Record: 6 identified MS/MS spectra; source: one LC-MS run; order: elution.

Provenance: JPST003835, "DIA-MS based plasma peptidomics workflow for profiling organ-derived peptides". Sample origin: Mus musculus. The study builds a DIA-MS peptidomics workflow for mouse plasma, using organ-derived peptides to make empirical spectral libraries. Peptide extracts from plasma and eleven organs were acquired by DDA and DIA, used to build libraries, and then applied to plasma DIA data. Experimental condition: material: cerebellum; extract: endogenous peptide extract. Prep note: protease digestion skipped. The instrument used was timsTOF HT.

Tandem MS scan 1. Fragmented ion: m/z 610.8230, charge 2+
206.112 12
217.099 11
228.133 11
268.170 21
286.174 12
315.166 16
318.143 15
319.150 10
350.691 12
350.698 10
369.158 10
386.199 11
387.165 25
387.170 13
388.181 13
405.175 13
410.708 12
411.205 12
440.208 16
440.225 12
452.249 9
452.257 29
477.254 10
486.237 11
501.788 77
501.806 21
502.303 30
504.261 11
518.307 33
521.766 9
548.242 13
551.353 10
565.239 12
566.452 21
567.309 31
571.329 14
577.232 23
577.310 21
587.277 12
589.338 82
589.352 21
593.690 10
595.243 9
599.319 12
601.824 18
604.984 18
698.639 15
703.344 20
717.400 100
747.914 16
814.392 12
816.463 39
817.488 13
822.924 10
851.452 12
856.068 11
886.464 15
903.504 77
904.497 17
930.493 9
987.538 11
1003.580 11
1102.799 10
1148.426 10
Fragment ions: {"y7": 717.400, "y6": 589.338, "y10++": 501.788, "y9": 903.504, "y8": 816.463, "y5": 518.307, "y11++": 567.309, "y9++": 452.257, "b7": 703.344, "prec-H2O++": 601.824, "internal-SVQ": 315.166, "y9-NH3": 886.464, "b3": 318.143, "y6-H2O": 571.329, "b4": 405.175, "b4-H2O": 387.170, "y6-H2O++": 286.174, "b9-NH3": 814.392, "y7-NH3++": 350.691, "internal-VQ": 228.133, "b5-H2O": 486.237}
Call: SMVSVQAGAKRS
Confidence: near certain
Precursor mass error: -2.3 ppm
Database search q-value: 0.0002
Organism: Mus musculus

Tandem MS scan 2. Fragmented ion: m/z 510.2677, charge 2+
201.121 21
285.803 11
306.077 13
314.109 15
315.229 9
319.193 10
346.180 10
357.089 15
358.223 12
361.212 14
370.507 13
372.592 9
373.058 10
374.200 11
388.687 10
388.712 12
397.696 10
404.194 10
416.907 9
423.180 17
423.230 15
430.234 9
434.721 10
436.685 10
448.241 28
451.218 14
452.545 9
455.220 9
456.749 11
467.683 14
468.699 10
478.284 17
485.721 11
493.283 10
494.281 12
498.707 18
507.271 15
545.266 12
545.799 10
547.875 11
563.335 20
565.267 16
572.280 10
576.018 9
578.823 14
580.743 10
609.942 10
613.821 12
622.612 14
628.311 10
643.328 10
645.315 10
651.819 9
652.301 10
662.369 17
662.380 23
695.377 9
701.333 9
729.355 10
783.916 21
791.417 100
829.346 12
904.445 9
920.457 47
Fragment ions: {"y7": 791.417, "y8": 920.457, "y4": 448.241, "a2": 201.121, "y6": 662.369, "y3": 319.193, "y4-H2O": 430.234, "b6": 701.333}
Call: VEETIEATK
Confidence: near certain
Precursor mass error: +2.5 ppm
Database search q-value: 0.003
Organism: Mus musculus

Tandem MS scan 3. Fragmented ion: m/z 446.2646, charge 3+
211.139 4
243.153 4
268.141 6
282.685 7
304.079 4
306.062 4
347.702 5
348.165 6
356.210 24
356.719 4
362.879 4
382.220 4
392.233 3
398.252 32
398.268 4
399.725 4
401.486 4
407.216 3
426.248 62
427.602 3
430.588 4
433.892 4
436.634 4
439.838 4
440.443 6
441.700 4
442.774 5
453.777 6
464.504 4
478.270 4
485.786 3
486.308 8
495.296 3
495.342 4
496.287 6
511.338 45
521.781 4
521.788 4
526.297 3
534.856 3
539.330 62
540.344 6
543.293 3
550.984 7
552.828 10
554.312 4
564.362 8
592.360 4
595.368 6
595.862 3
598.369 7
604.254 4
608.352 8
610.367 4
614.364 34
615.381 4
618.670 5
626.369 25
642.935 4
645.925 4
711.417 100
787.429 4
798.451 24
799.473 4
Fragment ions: {"y6": 711.417, "b5": 539.330, "b4": 426.248, "a5": 511.338, "y5": 614.364, "a4": 398.252, "b6": 626.369, "y6++": 356.210, "y7": 798.451, "y4": 486.308, "b6-H2O": 608.352, "a6": 598.369, "y6-NH3++": 347.702, "internal-PQR": 382.220, "y7++": 399.725, "internal-PQRPL": 592.360}
Call: RTPALSPQRPLT
Confidence: very likely
Precursor mass error: +7.2 ppm
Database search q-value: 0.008
Organism: Mus musculus

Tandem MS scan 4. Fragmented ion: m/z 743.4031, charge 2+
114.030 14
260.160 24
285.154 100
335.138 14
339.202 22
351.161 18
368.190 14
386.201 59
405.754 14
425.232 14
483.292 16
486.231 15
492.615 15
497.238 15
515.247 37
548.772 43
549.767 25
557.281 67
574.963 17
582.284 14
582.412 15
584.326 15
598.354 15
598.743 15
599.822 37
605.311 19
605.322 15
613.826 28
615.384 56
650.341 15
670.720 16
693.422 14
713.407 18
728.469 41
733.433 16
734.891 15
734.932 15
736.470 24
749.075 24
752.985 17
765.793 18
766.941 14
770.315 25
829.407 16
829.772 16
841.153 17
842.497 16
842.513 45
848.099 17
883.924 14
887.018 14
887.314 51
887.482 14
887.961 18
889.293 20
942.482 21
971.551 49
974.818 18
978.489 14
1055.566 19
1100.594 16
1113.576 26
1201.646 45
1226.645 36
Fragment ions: {"b3": 285.154, "b10++": 557.281, "b4": 386.201, "y5": 615.384, "y8": 971.551, "y7": 842.513, "y10": 1201.646, "b10-NH3++": 548.772, "y6": 728.469, "b5": 515.247, "b11": 1226.645, "b11++": 613.826, "y2": 260.160, "b11-NH3++": 605.311, "y9": 1100.594, "prec-NH3++": 734.891, "b5-H2O": 497.238, "y5-NH3": 598.354, "b4-H2O": 368.190}
Call: NGITEENLNKLIQ
Confidence: near certain
Precursor mass error: +5.5 ppm
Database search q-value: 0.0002
Organism: Mus musculus

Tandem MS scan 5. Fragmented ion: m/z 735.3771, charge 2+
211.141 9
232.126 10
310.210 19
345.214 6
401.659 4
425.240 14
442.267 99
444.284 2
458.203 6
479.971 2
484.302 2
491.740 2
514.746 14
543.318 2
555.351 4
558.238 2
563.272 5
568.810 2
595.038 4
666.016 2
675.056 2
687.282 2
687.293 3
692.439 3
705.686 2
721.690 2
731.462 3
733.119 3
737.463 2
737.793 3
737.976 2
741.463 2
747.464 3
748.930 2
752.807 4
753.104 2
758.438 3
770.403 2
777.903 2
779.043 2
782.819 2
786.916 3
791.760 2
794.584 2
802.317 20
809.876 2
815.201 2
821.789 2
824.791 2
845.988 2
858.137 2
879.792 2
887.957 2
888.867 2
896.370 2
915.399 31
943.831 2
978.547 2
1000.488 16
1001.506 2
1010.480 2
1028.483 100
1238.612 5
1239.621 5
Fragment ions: {"b9": 1028.483, "y4": 442.267, "b8": 915.399, "b7": 802.317, "internal-PLV": 310.210, "a9": 1000.488, "y4-NH3": 425.240, "b9++": 514.746, "y2": 232.126, "y3": 345.214, "b8++": 458.203, "b10++": 563.272, "b11 M+1": 1239.621, "b11": 1238.612, "b7++": 401.659, "y5": 555.351, "b6": 687.293, "b5": 558.238, "b9-H2O": 1010.480}
Call: (+42.01)-GNRGMEDLIPLVN
Confidence: near certain
Precursor mass error: +3.6 ppm
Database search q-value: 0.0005
Organism: Mus musculus

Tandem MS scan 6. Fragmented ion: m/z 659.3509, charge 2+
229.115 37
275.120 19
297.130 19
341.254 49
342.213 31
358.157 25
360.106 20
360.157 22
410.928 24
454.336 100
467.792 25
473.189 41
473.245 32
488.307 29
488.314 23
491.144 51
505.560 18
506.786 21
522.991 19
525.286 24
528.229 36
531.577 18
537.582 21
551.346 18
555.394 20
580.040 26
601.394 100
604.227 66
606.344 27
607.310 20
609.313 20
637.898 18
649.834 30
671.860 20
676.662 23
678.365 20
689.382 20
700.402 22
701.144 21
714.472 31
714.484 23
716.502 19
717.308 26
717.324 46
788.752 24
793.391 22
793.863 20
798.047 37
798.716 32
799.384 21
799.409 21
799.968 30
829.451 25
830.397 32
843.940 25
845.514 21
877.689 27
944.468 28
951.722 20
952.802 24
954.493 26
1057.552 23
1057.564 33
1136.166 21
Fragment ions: {"internal-LLKV": 454.336, "y5": 601.394, "b5": 604.227, "internal-DEDM": 491.144, "internal-LKV": 341.254, "b4": 473.189, "b2": 229.115, "b9": 1057.564, "internal-DMLL": 473.245, "b7": 830.397, "y6": 714.472, "y4": 488.307, "b6": 717.308, "b3": 358.157, "internal-DML": 360.157, "y7": 845.514, "internal-DED": 360.106}
Call: LDEDMLLKVLE
Confidence: near certain
Precursor mass error: -1.9 ppm
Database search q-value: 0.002
Organism: Mus musculus